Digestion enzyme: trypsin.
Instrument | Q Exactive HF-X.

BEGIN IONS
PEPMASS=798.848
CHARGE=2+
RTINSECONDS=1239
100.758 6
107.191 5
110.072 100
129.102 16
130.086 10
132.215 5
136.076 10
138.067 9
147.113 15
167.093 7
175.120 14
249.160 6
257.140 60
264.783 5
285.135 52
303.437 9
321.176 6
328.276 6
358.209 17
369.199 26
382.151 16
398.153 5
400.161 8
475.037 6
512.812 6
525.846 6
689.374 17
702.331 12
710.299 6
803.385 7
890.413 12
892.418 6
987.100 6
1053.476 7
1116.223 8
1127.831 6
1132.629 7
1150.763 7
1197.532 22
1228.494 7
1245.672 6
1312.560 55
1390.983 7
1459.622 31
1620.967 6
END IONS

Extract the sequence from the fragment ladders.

The uncharged mass of the precursor at m/z 798.848 (2+) is 1595.681 Da.

From a start of water plus a proton (19.018), the y ions read from the C-terminal end:
y1 175.120: +156.102 = R
y2 369.199: +194.079 = H(+57.02)
y? 702.331: +333.132 = a gap consistent with F + W, or M(+15.99) + W
y? 803.385: +101.054 = T
y? 890.413: +87.028 = S
y? 1053.476: +163.063 = Y
y? 1197.532: +144.056 = a gap consistent with G + S
y? 1312.560: +115.028 = D
y? 1459.622: +147.062 = F
From the last y ion to the intact peptide (MH+): 137.07 = H

b-ion series, N-terminus onward, starting at 1.007 (a proton):
b2 285.135: +284.128 = a gap consistent with F + H
b3 400.161: +115.026 = D
b? 1228.494: +828.333 = a stretch that the mass alone does not identify
From the last b ion to the whole peptide (MH+, less water): 350.18 = a stretch that the mass alone does not identify

Partial sequence: HFD{144.056}YST{333.132}H[+57.0215]R.

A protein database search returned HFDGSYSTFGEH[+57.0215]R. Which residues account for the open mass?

144.056: GS, 144.053 by calculation
333.132: FGE, 333.132 by calculation
Total: 1595.675 Da calculated, 1595.681 Da from the precursor.

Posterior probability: 0.90
Annotated peaks:
y1: 175.120
y2: 369.199
y5: 702.331
y6: 803.385
y7: 890.413
y8: 1053.476
y10: 1197.532
y11: 1312.560
y12: 1459.622
b2: 285.135
b3: 400.161
b11: 1228.494
b3-18: 382.151
a2: 257.140
imm H: 110.072
imm Y: 136.076